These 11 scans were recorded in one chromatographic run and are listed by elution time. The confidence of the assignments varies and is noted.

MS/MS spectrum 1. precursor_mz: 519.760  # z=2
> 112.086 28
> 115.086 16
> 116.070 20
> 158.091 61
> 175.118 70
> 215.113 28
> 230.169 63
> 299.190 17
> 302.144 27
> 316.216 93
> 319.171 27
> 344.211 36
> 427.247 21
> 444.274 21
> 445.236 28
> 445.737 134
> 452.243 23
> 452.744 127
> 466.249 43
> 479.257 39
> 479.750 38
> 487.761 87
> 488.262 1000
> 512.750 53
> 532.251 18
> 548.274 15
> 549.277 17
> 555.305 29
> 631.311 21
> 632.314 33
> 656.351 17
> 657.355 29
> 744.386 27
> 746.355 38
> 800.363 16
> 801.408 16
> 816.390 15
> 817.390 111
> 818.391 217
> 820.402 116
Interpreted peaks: [(175.118, "y1+ +R"), (319.171, "y3+ +SG"), (548.274, "y5+ +QT"), (344.211, "b1+ +(tmt)-N"), (158.091, "y1-NH3+"), (215.113, "y2-NH3+"), (302.144, "y3-NH3+"), (631.311, "y6-CH4SO+"), (427.247, "b2-CH4SO+"), (555.305, "b3-CH4SO+"), (316.216, "a1+"), (487.761, "parent-CH4SO++"), (112.086, "Imm-R-NH3"), (230.169, "cleaved tag")]
Sequences that fit:
  (tmt)-NM(ox)QTSGR	very likely

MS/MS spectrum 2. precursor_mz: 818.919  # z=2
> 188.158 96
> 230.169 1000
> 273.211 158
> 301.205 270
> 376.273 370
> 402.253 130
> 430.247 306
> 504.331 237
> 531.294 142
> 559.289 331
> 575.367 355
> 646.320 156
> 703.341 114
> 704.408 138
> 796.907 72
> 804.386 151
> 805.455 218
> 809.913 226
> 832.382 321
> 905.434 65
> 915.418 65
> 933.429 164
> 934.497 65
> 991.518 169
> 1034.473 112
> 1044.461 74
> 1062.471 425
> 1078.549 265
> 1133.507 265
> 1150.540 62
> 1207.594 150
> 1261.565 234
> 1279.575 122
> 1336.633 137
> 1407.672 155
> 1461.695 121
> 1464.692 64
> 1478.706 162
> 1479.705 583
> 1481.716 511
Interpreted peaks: [(376.273, "y1+ +K(tmt)"), (504.331, "y2+ +Q"), (575.367, "y3+ +A"), (704.408, "y4+ +E"), (805.455, "y5+ +T"), (934.497, "y6+ +E"), (991.518, "y7+ +G"), (1078.549, "y8+ +S"), (1207.594, "y9+ +E"), (1336.633, "y10+ +E"), (301.205, "b1+ +(tmt)-A"), (430.247, "b2+ +E"), (559.289, "b3+ +E"), (646.320, "b4+ +S"), (703.341, "b5+ +G"), (832.382, "b6+ +E"), (933.429, "b7+ +T"), (1062.471, "b8+ +E"), (1133.507, "b9+ +A"), (1261.565, "b10+ +Q"), (915.418, "b7-H2O+"), (1044.461, "b8-H2O+"), (273.211, "a1+"), (402.253, "a2+"), (531.294, "a3+"), (804.386, "a6+"), (905.434, "a7+"), (1034.473, "a8+"), (809.913, "parent-H2O++"), (230.169, "cleaved tag")]
Sequences that fit:
  (tmt)-AEESGETEAQK(tmt)	near certain

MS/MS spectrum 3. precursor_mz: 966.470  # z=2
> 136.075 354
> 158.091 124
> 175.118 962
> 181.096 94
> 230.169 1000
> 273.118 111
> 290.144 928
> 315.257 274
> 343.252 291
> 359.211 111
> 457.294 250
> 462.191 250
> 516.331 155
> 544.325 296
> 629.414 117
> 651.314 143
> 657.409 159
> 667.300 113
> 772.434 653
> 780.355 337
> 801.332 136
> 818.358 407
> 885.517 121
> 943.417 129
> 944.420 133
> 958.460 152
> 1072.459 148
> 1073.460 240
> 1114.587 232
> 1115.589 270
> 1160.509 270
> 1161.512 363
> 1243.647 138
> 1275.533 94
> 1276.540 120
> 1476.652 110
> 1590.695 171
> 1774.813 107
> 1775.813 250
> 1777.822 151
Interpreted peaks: [(175.118, "y1+ +R"), (290.144, "y2+ +D"), (462.191, "y4+ +GD"), (818.358, "y7+ +QVE"), (1160.509, "y10+ +LND"), (1275.533, "y11+ +D"), (343.252, "b1+ +(tmt)-L"), (457.294, "b2+ +N"), (544.325, "b3+ +S"), (657.409, "b4+ +I"), (772.434, "b5+ +D"), (885.517, "b6+ +L"), (1114.587, "b8+ +ND"), (158.091, "y1-NH3+"), (273.118, "y2-NH3+"), (801.332, "y7-NH3+"), (315.257, "a1+"), (516.331, "a3+"), (629.414, "a4+"), (230.169, "cleaved tag"), (1115.589, "b8+ iso1"), (1161.512, "y10+ iso1"), (1276.540, "y11+ iso1")]
Sequences that fit:
  (tmt)-LNSIDLNDQVEGDDR	near certain

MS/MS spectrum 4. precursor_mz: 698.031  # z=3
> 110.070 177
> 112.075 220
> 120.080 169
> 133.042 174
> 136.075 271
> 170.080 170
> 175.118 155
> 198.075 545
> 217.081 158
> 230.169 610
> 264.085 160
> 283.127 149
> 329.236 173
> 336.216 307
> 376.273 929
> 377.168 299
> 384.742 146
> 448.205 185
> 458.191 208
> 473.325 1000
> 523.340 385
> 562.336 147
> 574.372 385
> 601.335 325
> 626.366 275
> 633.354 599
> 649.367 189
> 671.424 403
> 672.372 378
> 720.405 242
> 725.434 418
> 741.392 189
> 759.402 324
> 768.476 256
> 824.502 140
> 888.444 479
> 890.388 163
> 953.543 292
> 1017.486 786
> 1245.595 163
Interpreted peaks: [(376.273, "y1+ +K(tmt)"), (473.325, "y2+ +P"), (633.354, "y3+ +C(cam)"), (601.335, "b3+ +(tmt)-ELE"), (672.372, "b4+ +A"), (759.402, "b5+ +S"), (888.444, "b6+ +E"), (1017.486, "b7+ +E"), (1245.595, "b9+ +LD"), (741.392, "b5-H2O+"), (217.081, "internal SE"), (133.042, "Imm-C(cam)"), (230.169, "cleaved tag")]
Sequences that fit:
  (tmt)-ELEASEELDTIC(cam)PK(tmt)	near certain

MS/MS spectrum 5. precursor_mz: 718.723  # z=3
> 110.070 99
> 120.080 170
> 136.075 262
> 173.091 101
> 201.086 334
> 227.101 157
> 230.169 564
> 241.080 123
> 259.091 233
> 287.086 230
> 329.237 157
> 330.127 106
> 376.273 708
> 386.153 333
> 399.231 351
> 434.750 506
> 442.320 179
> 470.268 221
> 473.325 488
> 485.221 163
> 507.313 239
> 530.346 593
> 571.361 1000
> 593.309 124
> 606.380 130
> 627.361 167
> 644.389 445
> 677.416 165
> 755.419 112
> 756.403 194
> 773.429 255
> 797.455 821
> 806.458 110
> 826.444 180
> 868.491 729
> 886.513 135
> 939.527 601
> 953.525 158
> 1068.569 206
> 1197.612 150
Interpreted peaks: [(376.273, "y1+ +K(tmt)"), (473.325, "y2+ +P"), (530.346, "y3+ +G"), (644.389, "y4+ +N"), (773.429, "y5+ +E"), (886.513, "y6+ +L"), (329.237, "b1+ +(tmt)-V"), (442.320, "b2+ +L"), (571.361, "b3+ +E"), (797.455, "b5+ +PE"), (868.491, "b6+ +A"), (939.527, "b7+ +A"), (1068.569, "b8+ +E"), (1197.612, "b9+ +E"), (627.361, "y4-NH3+"), (755.419, "y5-H2O+"), (756.403, "y5-NH3+"), (173.091, "internal EA-CO"), (201.086, "internal EA"), (227.101, "internal EP"), (241.080, "internal EE-H2O"), (259.091, "internal EE"), (330.127, "internal AEE"), (230.169, "cleaved tag")]
Sequences that fit:
  (tmt)-VLEPEAAEEALENGPK(tmt)	near certain

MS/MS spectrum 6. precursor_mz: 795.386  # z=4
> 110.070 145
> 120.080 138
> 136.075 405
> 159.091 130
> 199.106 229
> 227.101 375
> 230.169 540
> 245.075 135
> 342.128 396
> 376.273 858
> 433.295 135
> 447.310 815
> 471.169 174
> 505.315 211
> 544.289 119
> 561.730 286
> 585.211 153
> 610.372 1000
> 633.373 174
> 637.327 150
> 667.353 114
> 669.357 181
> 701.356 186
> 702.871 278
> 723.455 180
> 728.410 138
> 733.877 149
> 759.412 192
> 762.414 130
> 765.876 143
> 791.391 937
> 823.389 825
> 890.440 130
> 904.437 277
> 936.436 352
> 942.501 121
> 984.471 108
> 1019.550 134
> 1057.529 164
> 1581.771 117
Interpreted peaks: [(376.273, "y1+ +K(tmt)"), (447.310, "y2+ +A"), (610.372, "y3+ +Y"), (723.455, "y4+ +L"), (544.289, "b7++"), (637.327, "b8++ +W"), (701.356, "b9++ +Q"), (765.876, "b10++ +E"), (823.389, "b11++ +D"), (936.436, "b13++ +PE"), (1581.771, "b11-CH4SO+"), (199.106, "internal PT"), (227.101, "internal EP"), (245.075, "internal ED"), (342.128, "internal EDP"), (471.169, "internal EDPE"), (585.211, "internal PEDEN"), (136.075, "Imm-Y"), (159.091, "Imm-W"), (230.169, "cleaved tag")]
Sequences that fit:
  (tmt)-QREPTM(ox)VWQEDPEPEDENLYAK(tmt)	very likely

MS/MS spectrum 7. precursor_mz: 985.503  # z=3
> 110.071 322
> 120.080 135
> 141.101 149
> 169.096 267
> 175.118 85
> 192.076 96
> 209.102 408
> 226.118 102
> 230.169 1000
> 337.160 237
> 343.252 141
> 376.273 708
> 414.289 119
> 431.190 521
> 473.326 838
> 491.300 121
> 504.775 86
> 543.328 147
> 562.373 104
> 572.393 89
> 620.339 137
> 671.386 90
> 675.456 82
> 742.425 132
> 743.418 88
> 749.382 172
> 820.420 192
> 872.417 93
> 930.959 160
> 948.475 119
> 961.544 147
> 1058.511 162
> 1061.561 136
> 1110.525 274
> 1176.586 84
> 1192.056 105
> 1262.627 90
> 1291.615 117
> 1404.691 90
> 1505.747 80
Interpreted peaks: [(376.273, "y1+ +K(tmt)"), (473.326, "y2+ +P"), (572.393, "y3+ +V"), (343.252, "b1+ +(tmt)-L"), (414.289, "b2+ +A"), (543.328, "b3+ +E"), (1058.511, "b8+"), (930.959, "b13++"), (1110.525, "b16++ +ETE"), (1192.056, "b17++ +Y"), (230.169, "cleaved tag")]
Sequences that fit:
  (tmt)-LAEAEEADK(tmt)SENDETEYVPK(tmt)	near certain

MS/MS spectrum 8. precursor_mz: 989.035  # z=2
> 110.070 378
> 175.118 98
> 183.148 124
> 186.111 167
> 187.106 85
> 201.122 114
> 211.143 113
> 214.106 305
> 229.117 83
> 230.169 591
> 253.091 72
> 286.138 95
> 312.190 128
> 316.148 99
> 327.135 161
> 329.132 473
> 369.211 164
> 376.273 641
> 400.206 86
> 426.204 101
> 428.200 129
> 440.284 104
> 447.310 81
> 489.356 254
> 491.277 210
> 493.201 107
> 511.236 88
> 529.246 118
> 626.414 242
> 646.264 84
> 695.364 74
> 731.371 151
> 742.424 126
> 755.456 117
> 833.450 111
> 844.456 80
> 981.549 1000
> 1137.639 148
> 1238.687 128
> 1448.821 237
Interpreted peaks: [(376.273, "y1+ +K(tmt)"), (731.371, "b5+"), (844.456, "b6+ +L"), (1238.687, "b10-H2O+"), (230.169, "cleaved tag")]
Sequences that fit:
  (tmt)-ISEGDLIAEVETDK(tmt)	toss-up
  (tmt)-FLEVDEYPEHIK(tmt)	long shot
The evidence is split between these peptides.

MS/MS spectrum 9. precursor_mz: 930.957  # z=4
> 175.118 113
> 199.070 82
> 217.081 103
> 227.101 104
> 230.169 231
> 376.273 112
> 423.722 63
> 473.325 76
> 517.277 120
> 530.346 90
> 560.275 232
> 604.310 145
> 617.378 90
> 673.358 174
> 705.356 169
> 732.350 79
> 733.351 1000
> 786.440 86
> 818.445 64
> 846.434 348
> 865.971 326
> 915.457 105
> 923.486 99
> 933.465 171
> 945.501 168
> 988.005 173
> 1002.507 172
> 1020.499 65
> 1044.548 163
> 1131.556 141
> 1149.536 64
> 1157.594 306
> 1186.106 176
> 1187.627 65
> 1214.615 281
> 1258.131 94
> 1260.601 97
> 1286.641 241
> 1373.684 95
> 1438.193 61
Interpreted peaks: [(175.118, "y1+ +R"), (560.275, "y5+"), (673.358, "y6+ +L"), (786.440, "y7+ +I"), (1002.507, "y9+ +SE"), (1131.556, "y10+ +E"), (1260.601, "y11+ +E"), (1373.684, "y12+ +L"), (865.971, "y13++ +K(tmt)"), (923.486, "y14++ +D"), (988.005, "y15++ +E"), (1044.548, "y16++ +L"), (1157.594, "y18++ +PE"), (1186.106, "y19++ +G"), (1214.615, "y20++ +G"), (1258.131, "y21++ +S"), (1286.641, "y22++ +G"), (1438.193, "y25++ +SSE"), (517.277, "b3+ +(tmt)-GTE"), (604.310, "b4+ +S"), (733.351, "b5+ +E"), (846.434, "b6+ +I"), (933.465, "b7+ +S"), (1020.499, "b8+ +S"), (1149.536, "b9+ +E"), (915.457, "b7-H2O+"), (705.356, "a5+"), (818.445, "a6+"), (199.070, "internal ES-H2O"), (217.081, "internal ES"), (227.101, "internal PE"), (230.169, "cleaved tag")]
Sequences that fit:
  (tmt)-GTESEISSEGSGGPELEDK(tmt)LEESEILGAQER	near certain

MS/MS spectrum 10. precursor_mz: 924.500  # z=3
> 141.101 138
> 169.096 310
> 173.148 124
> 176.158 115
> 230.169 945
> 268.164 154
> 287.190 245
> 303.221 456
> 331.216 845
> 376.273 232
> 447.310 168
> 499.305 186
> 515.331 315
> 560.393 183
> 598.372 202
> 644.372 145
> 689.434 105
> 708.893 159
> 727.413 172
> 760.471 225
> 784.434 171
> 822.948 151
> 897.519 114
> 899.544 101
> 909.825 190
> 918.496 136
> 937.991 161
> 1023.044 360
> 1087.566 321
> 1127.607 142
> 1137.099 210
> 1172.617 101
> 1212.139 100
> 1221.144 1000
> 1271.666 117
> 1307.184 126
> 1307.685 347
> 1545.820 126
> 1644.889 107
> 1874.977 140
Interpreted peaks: [(376.273, "y1+ +K(tmt)"), (447.310, "y2+ +A"), (560.393, "y3+ +L"), (689.434, "y4+ +E"), (760.471, "y5+ +A"), (515.331, "y7++ +LR"), (644.372, "y9++ +EE"), (708.893, "y10++ +E"), (1545.820, "y11+ +E"), (1644.889, "y12+ +V"), (822.948, "y12++"), (1874.977, "y14+ +TE"), (937.991, "y14++"), (1023.044, "y16++ +GL"), (1087.566, "y17++ +E"), (1137.099, "y18++ +V"), (1172.617, "y19++ +A"), (1221.144, "y20++ +P"), (331.216, "b1+ +(tmt)-T"), (499.305, "b3+ +PA"), (598.372, "b4+ +V"), (727.413, "b5+ +E"), (784.434, "b6+ +G"), (897.519, "b7+ +L"), (1127.607, "b9+ +TE"), (899.544, "y6-NH3+"), (1212.139, "y20-H2O++"), (303.221, "a1+"), (918.496, "parent-H2O+++"), (141.101, "internal PA-CO"), (169.096, "internal PA"), (268.164, "internal PAV"), (230.169, "cleaved tag")]
Sequences that fit:
  (tmt)-TPAVEGLTEVEEEELRAELAK(tmt)	near certain

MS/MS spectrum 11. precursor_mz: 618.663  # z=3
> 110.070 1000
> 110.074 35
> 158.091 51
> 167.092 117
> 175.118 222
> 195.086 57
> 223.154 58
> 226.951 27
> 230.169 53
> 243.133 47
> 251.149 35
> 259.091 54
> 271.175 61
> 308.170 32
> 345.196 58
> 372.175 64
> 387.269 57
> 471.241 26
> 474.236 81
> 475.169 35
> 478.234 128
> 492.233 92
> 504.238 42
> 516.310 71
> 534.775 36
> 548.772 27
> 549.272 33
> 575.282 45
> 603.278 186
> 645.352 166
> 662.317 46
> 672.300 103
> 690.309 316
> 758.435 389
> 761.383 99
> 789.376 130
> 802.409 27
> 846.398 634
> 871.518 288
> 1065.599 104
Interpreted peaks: [(175.118, "y1+ +R"), (387.269, "y3+ +VL"), (516.310, "y4+ +E"), (645.352, "y5+ +E"), (758.435, "y6+ +L"), (871.518, "y7+ +L"), (1065.599, "y9+ +GH"), (345.196, "b1+ +(tmt)-D"), (474.236, "b2+ +E"), (603.278, "b3+ +E"), (690.309, "b4+ +S"), (789.376, "b5+ +V"), (846.398, "b6+ +G"), (492.233, "b7++ +H"), (548.772, "b8++ +L"), (158.091, "y1-NH3+"), (271.175, "y2-NH3+"), (672.300, "b4-H2O+"), (575.282, "a3+"), (662.317, "a4+"), (761.383, "a5+"), (167.092, "internal GH-CO"), (195.086, "internal GH"), (223.154, "internal HL-CO"), (243.133, "internal LE"), (251.149, "internal HL"), (259.091, "internal EE"), (308.170, "internal GHL"), (372.175, "internal LEE"), (471.241, "internal LEEV"), (110.070, "Imm-H"), (230.169, "cleaved tag"), (549.272, "b8++ iso1")]
Sequences that fit:
  (tmt)-DEESVGHLLEEVLR	near certain

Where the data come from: Peptides were generated by digestion with trypsin. Tandem mass spectra were obtained by HCD.